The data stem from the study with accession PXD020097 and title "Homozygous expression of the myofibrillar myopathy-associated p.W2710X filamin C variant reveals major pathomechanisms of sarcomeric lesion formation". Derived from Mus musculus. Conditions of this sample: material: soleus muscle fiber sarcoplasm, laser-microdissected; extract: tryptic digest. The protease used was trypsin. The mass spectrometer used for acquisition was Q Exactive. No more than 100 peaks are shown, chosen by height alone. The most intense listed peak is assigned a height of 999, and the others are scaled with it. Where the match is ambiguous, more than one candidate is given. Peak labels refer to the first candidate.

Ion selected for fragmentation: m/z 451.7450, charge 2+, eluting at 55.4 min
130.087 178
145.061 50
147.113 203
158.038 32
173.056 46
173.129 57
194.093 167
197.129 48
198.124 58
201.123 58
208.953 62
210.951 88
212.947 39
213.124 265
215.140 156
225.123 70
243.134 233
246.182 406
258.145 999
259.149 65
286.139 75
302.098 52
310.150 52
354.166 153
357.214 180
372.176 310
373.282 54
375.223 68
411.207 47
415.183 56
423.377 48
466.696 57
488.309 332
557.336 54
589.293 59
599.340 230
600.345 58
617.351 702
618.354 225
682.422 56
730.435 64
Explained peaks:
147.113 → y1
246.182 → y2
375.223 → y3
488.309 → y4
617.351 → y5
730.435 → y6
173.056 → b1
286.139 → b2
415.183 → b3
130.087 → y1-NH3
357.214 → y3-H2O
599.340 → y5-H2O
145.061 → a1
258.145 → a2
215.140 → int. LE-CO
225.123 → int. LE-H2O
243.134 → int. LE
354.166 → int. ELE-H2O
372.176 → int. ELE
259.149 → a2 M+1
600.345 → y5-H2O M+1
618.354 → y5 M+1
Leading candidate: [Carbamidomethyl]-DLELEVK, 0.85; else something else, 0.15
Chemical formula: C39H67N9O15
Monoisotopic mass: 901.4757 Da
Share of listed intensity explained: 78%